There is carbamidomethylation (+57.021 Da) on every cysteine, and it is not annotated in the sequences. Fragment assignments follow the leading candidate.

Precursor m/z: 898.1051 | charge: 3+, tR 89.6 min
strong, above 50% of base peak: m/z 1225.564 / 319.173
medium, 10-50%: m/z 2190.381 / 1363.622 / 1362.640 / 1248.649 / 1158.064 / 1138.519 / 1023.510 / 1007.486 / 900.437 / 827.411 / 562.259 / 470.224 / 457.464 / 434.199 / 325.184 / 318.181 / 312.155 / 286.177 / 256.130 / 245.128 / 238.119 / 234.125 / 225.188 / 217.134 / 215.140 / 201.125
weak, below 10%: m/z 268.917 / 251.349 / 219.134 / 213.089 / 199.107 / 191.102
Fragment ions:
mz,ion
319.17,y3 +GSR
434.20,y4 +D
562.26,y5 +Q
1007.49,y9
1138.52,y10 +M
1225.56,y11 +S
318.18,b3 +GLF
245.13,y2-NH3
215.14,int(LT)
238.12,int(PAS-H2O)
256.13,int(PAS)
470.22,int(PASVD)
Ranked matches:
  GLFPASVDLTTDLHSMGQFIQDGSR | very likely
Modifications: none
Elemental formula: C117H182N32O39S
Precursor error: -1.0 ppm
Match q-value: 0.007
Measured neutral mass: 2691.293 Da
Order taken from the database: G1-F3, P4-H14, G17-I20, G23-R25

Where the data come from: Proteolysis: trypsin. Data acquired on Q Exactive.